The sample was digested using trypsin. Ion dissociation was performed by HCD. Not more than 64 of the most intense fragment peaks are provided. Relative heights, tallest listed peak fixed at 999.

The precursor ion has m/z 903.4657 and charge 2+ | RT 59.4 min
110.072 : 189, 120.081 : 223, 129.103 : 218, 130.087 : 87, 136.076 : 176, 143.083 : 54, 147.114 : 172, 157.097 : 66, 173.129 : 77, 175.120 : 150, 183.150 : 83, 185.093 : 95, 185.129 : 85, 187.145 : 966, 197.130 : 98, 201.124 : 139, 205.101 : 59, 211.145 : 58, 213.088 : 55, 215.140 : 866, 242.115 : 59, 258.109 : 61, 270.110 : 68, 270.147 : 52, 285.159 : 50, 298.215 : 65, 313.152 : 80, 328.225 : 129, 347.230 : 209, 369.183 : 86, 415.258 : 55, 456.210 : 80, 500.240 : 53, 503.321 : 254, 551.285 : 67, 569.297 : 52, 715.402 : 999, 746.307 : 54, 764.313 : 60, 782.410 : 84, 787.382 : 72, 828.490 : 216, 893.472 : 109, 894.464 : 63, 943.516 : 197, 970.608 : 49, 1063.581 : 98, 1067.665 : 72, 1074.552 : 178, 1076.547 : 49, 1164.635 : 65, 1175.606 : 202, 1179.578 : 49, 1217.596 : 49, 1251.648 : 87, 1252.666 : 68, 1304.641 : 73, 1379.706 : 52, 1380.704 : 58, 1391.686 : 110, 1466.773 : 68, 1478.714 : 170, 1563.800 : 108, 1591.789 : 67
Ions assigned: y1 +K at 147.11 | y3 +SI at 347.23 | y5 +GV at 503.32 | y7 +PD at 715.40 | y8 +I at 828.49 | y9 +D at 943.52 | y10 +M at 1074.55 | y11 +T at 1175.61 | y12 +E at 1304.64 | y13 +S at 1391.69 | y14 +S at 1478.71 | y15 +L at 1591.79 | b2 +TI at 215.14 | b3 +L at 328.23 | b4 +S at 415.26 | y1-H2O at 129.10 | y1-NH3 at 130.09 | b2-H2O at 197.13 | a2 at 187.15 | prec-H2O++ at 894.46 | internal GV at 157.10 | internal LS-CO at 173.13 | internal IP-CO at 183.15 | internal PD-CO at 185.09 | internal LS at 201.12 | internal IP at 211.15 | internal PD at 213.09 | internal PDG at 270.11 | internal PDGVS at 456.21 | internal PDGVSI at 569.30
Likeliest peptide: TILSSETMDIPDGVSIK
Posterior probability: 99%
Could also be: none
PTMs: none | Calculated mass: 1804.9128 Da | Precursor error: +2.2 ppm | Matched intensity: 69% | Backbone bonds with an ion: 12 of 16 | Precursor neutral mass: 1804.917 Da | Order not fixed by the main ion series: T1-I2, P11-D12, G13-V14, S15-I16
Further peaks fit a co-eluting peptide: AAVPSGASTGIYEALELR (2+, m/z 902.97): b2 at 143.08 | y1 at 175.12 | y7 at 893.47 | y9 at 1063.58 | y10 at 1164.64 | y15 at 1563.80